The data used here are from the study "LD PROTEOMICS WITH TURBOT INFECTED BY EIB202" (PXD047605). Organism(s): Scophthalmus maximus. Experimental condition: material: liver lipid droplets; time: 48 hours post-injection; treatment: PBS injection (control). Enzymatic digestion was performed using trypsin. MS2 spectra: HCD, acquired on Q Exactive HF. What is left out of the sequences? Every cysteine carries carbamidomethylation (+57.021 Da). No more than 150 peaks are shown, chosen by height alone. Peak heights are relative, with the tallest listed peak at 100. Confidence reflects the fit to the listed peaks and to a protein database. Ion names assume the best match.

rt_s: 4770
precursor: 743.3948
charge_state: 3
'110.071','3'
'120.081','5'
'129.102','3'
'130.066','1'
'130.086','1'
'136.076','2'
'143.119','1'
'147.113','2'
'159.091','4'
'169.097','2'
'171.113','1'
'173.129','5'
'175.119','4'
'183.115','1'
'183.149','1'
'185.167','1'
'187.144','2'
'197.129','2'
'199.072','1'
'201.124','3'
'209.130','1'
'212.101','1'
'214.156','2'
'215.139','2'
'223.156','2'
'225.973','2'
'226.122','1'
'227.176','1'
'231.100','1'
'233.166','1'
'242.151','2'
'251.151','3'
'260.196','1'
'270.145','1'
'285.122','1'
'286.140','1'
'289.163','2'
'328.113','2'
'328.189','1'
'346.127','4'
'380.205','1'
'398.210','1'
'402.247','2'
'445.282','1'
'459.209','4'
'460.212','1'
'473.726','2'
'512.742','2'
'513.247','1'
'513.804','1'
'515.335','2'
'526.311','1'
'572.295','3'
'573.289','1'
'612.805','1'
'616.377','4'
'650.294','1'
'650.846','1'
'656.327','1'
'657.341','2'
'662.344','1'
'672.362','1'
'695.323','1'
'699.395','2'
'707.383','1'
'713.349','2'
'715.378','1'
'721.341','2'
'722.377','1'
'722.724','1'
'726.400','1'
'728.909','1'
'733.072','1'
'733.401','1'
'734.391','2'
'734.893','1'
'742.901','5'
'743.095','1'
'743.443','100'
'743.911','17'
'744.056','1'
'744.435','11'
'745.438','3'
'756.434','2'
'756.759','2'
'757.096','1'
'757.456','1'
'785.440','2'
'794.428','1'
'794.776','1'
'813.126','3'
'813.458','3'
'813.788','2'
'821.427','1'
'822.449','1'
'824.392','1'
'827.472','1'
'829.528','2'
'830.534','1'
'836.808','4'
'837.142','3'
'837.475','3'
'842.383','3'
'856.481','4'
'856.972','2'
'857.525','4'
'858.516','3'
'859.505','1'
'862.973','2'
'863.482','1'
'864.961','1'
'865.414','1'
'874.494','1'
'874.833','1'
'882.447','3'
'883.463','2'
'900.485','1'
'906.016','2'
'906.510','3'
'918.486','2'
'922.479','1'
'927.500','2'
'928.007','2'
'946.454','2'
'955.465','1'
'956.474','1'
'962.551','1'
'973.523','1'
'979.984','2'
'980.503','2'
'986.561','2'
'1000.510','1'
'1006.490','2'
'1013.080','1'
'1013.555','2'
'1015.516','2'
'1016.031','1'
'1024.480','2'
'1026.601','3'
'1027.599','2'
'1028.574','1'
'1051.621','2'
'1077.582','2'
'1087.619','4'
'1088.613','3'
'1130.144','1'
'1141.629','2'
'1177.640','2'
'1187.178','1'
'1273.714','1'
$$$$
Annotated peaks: y1 at 175.12 | y2 at 289.16 | y3 at 402.25 | y4 at 515.34 | y5 at 616.38 | y7 at 857.53 | y8 at 986.56 | y9 at 1087.62 | y11 at 1273.71 | b2 at 242.15 | b8 at 842.38 | b9 at 955.47 | b7-H2O at 695.32 | b10-H2O at 1024.48 | a2 at 214.16 | b9 13C at 956.47 | y9 13C at 1088.61
Candidates:
1) QLAGPDMEISVTELQTILNR (confidence 0.99)
Modifications: none; Monoisotopic mass: 2227.1518 Da; Precursor mass error: +4.8 ppm; Share of listed intensity explained: 10%; Bonds covered: 11 of 19; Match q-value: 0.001; Observed mass: 2227.163 Da